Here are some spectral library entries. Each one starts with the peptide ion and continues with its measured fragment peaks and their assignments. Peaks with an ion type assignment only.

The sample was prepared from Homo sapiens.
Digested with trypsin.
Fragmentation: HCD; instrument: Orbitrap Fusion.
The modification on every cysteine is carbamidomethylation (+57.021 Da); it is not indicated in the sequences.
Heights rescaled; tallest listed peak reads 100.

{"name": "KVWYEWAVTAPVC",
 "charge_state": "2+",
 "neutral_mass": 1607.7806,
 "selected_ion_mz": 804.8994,
 "mz": [375.170, 179.048, 169.134, 197.129, 963.474, 1062.536, 479.189, 446.206, 278.116, 892.438, 159.091, 1234.635, 1216.610, 136.076, 582.297, 550.226, 133.043],
 "i": [100, 68, 53, 35, 34, 19, 18, 17, 16, 10, 9, 8, 8, 7, 7, 7, 5],
 "annotation": ["y3", "y1", "internal PV-CO", "internal PV", "b7", "b8", "internal WYE", "y4", "y2", "b6", "immonium W", "b10", "b10-H2O", "immonium Y", "b9^2", "internal YEWA", "immonium C(cam)"]}
Match probability: 99%

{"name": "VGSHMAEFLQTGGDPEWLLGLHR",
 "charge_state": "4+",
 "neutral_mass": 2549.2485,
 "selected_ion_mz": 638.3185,
 "mz": [859.377, 595.368, 482.283, 1120.627, 894.531, 708.453, 560.817, 712.308, 972.461, 159.091, 227.102, 120.081, 312.178, 175.119, 1023.574, 831.380, 512.230, 583.268, 413.185, 675.352, 331.123, 841.363, 725.870, 199.108, 425.265, 781.397, 706.821, 526.266, 694.302, 684.311, 780.902, 1349.692, 755.343, 381.188, 1100.519, 242.148, 159.077, 213.086, 1413.613],
 "i": [100, 95, 93, 67, 62, 59, 51, 45, 34, 27, 25, 23, 16, 16, 16, 16, 15, 15, 14, 13, 12, 11, 10, 10, 9, 9, 9, 8, 8, 7, 6, 6, 6, 6, 5, 5, 4, 3, 3],
 "annotation": ["b8", "y5", "y4", "y9", "y7", "y6", "y9^2", "b7", "b9", "immonium W", "internal PE", "immonium F", "y2", "y1", "y8", "a8", "b5", "b6", "internal PEW", "y12^2", "internal TGGD", "b8-H2O", "y13^2", "internal PE-CO", "y3", "y14-NH3^2", "b14-H2O^2", "internal PEWL", "b7-H2O", "a7", "y14-H2O^2", "y12", "b15-H2O^2", "b4", "b10", "internal LQ", "internal TG", "internal DP", "b14-NH3"]}
Match probability: 99%

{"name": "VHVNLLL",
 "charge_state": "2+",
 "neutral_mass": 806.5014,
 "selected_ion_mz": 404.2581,
 "mz": [450.246, 237.134, 563.330, 336.203, 464.261, 132.102, 535.338, 351.176, 209.139, 327.203, 422.253, 214.119],
 "i": [100, 88, 59, 47, 41, 39, 32, 14, 12, 12, 6, 6],
 "annotation": ["b4", "b2", "b5", "b3", "internal HVNL", "y1", "a5", "internal HVN", "a2", "internal VNL", "a4", "internal VN"]}
Match probability: 98%

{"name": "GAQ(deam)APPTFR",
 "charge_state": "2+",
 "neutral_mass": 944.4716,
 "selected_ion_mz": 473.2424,
 "mz": [617.341, 520.288, 688.377, 129.066, 309.174, 258.108, 600.315, 817.417, 175.119, 201.087, 503.262, 260.648, 423.236, 799.411, 599.330, 322.185],
 "i": [100, 33, 28, 19, 19, 14, 10, 9, 5, 5, 4, 4, 4, 3, 3, 1],
 "annotation": ["y5", "y4", "y6", "b2", "y5^2", "b3", "y5-NH3", "y7", "y1", "internal AQ(deam)", "y4-NH3", "y4^2", "y3", "y7-H2O", "y5-H2O", "y2"]}
Match probability: 99%

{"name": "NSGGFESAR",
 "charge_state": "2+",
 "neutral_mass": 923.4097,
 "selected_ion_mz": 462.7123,
 "mz": [723.342, 666.321, 333.188, 810.374, 609.299, 120.081, 174.087, 202.082, 175.119, 444.220, 792.363, 316.161, 177.102, 158.092, 185.056, 706.319, 184.072, 246.156, 277.118, 242.077, 229.129, 705.330, 145.061, 262.119, 305.154, 205.097, 299.099, 649.300, 259.104, 249.123, 241.093, 592.275, 591.289, 648.312, 391.162, 316.125],
 "i": [100, 46, 36, 26, 24, 24, 23, 20, 16, 10, 6, 6, 6, 5, 5, 5, 5, 5, 4, 4, 4, 3, 3, 3, 2, 2, 2, 2, 2, 2, 2, 2, 2, 2, 1, 1],
 "annotation": ["y7", "y6", "y3", "y8", "y5", "immonium F", "a2", "b2", "y1", "y4-H2O", "y8-H2O", "y3-NH3", "internal GF-CO", "y1-NH3", "b2-NH3", "y7-NH3", "b2-H2O", "y2", "internal FE", "b3-NH3", "y2-NH3", "y7-H2O", "internal SG", "internal GGF", "y5^2", "internal GF", "b4-NH3", "y6-NH3", "b3", "internal FE-CO", "b3-H2O", "y5-NH3", "y5-H2O", "y6-H2O", "internal GGFE", "b4"]}
Match probability: 99%